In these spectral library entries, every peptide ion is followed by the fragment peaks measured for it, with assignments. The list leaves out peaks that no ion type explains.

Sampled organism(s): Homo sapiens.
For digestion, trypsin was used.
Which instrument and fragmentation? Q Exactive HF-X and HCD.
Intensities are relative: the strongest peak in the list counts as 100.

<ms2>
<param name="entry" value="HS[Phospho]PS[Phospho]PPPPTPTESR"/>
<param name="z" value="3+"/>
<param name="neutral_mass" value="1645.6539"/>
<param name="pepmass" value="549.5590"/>
<x>262.152 284.600 295.151 305.066 333.126 433.724 442.728 471.140 482.252 482.738 491.249 492.240 530.779 568.192 589.295 665.242 666.170 690.339 763.220 769.384 787.399 866.437 884.445</x>
<h>20.9 45.8 18.7 17.8 19.9 15.3 16.6 72.3 11.6 14.8 11.7 38.0 10.0 100.0 66.7 13.7 12.0 12.5 15.5 80.0 72.0 12.4 18.1</h>
<assignment>"y2+" "b5-H3PO4++" "y5++" "b2+" "b6-H3PO4++" "y8-H2O++" "y8++" "b4-H3PO4+" "y9-H2O++" "y9-NH3++" "y9++" "y4+" "y10-H2O++" "b5-H3PO4+" "y5+" "b6-H3PO4+" "b5+" "y6+" "b6+" "y7-H2O+" "y7+" "y8-H2O+" "y8+"</assignment>
</ms2>
Confidence: very high

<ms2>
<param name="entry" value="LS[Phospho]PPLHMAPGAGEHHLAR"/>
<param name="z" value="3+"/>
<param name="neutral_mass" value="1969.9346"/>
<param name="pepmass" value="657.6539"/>
<x>246.158 314.186 317.184 348.203 359.242 415.228 445.736 474.247 496.299 522.771 550.285 558.291 564.296 619.964 624.993 627.360 633.362 692.349 758.400 819.423 829.441 947.478 1044.538 1115.572 1240.632 1246.608</x>
<h>6.3 6.6 19.7 8.0 13.7 6.3 6.4 9.1 30.6 71.1 7.2 21.9 61.9 6.7 100.0 13.9 19.6 35.3 12.6 11.9 20.7 13.7 71.4 21.5 6.7 15.7</h>
<assignment>"y2+" "b6-H3PO4++" "y5++" "int. PLH" "y3+" "b8-H3PO4++" "y8++" "y9++" "y4+" "y10++" "int. PLHMA" "y11++" "y16+++" "y17+++" "prec-H3PO4+++" "b6-H3PO4+" "y5+" "y13++" "b7-H3PO4+" "y7+" "b8-H3PO4+" "y9+" "y10+" "y11+" "b13-H3PO4+" "y12+"</assignment>
</ms2>
Confidence: very high